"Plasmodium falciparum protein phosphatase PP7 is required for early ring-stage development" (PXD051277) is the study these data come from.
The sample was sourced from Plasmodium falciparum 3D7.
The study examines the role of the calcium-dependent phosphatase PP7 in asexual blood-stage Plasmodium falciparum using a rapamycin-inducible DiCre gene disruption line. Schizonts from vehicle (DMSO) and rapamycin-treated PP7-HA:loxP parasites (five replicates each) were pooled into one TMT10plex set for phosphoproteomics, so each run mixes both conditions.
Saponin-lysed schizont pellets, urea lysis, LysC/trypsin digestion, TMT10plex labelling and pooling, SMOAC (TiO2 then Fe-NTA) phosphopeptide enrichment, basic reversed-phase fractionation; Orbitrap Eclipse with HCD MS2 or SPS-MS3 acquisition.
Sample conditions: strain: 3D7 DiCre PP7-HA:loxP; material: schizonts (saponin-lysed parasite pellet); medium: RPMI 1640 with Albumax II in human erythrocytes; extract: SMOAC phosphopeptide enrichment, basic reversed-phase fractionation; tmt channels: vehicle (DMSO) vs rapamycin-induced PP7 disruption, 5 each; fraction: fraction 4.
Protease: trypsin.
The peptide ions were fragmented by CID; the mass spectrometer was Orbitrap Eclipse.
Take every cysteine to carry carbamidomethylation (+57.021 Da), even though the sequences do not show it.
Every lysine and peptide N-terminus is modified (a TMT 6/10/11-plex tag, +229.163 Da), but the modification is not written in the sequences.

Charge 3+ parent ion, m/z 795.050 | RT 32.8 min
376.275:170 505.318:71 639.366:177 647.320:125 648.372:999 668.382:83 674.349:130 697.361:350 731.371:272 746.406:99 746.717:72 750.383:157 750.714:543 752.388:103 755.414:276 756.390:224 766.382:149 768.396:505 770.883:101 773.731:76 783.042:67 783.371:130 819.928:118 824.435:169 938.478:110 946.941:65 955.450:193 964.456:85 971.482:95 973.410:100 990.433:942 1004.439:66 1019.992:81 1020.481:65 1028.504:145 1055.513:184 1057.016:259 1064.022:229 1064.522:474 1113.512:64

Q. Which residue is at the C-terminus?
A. Lysine [K].

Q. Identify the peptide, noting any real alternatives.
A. NSSENNDKNS[Phospho]SYEK
Posterior probability: 90%
Not ruled out: NSSENNDKNSS[Phospho]YEK (confidence 5%)
The site of the modification is ambiguous.

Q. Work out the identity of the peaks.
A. 648.372 -> y7-H3PO4²⁺; 990.433 -> b7; 697.361 -> y7²⁺; 755.414 -> y4; 731.371 -> b9²⁺; 955.450 -> b13-H3PO4²⁺; 376.275 -> y1; 824.435 -> y5-H3PO4; 674.349 -> b8²⁺; 647.320 -> b4; 819.928 -> y10-H3PO4²⁺; 938.478 -> y6-H3PO4; 973.410 -> b7-NH3; 971.482 -> y13-H3PO4²⁺; 668.382 -> y3; 505.318 -> y2; 1004.439 -> b13²⁺